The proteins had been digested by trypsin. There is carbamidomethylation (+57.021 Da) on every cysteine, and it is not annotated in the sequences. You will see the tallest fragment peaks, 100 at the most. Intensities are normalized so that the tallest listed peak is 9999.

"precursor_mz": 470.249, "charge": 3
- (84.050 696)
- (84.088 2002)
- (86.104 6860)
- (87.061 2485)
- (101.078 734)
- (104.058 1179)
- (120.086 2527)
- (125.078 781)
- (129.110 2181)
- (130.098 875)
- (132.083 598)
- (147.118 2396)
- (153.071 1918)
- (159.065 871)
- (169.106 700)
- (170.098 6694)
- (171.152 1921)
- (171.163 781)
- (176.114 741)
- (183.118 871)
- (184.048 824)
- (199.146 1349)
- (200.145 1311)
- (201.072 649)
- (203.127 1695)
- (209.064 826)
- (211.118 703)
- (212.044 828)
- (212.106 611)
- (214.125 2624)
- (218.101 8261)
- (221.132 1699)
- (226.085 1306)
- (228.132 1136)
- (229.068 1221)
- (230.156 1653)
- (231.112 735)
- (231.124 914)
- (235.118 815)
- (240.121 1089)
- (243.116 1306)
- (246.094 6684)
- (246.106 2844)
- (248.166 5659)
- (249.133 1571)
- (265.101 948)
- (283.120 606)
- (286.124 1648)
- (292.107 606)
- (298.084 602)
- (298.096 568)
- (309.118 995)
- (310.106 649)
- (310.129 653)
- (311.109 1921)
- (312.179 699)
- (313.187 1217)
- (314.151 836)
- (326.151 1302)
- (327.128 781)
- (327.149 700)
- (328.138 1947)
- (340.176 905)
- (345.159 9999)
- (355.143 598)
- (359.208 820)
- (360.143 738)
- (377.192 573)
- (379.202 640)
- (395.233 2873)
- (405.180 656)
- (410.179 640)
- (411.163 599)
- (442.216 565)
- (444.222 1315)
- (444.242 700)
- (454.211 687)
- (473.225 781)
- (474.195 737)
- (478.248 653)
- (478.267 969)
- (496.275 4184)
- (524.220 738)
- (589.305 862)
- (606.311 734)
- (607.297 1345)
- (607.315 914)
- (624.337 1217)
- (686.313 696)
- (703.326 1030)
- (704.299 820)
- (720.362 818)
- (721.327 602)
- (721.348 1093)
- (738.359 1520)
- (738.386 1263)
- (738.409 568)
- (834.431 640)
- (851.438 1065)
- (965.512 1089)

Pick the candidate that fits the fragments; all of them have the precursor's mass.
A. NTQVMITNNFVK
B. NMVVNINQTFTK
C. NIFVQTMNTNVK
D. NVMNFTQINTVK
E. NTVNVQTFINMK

B, sequence NMVVNINQTFTK. Matched b and y ions by option: 1 for A, 11 for B, 3 for C, 3 for D and 2 for E.

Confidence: 99%
Annotation:
mz,ion
345.159,b3
218.101,a2
246.094,b2
248.166,y2
496.275,y4
395.233,y3
147.118,y1
328.138,b3-NH3
230.156,y2-H2O
444.222,b4
738.386,y6
229.068,b2-NH3
313.187,internal-VVN
624.337,y5
721.348,y6-NH3
240.121,y4-NH3++
965.512,y8
851.438,y7
478.267,y4-H2O
607.315,y5-NH3
720.362,y6-H2O
606.311,y5-H2O
327.149,b3-H2O
834.431,y7-NH3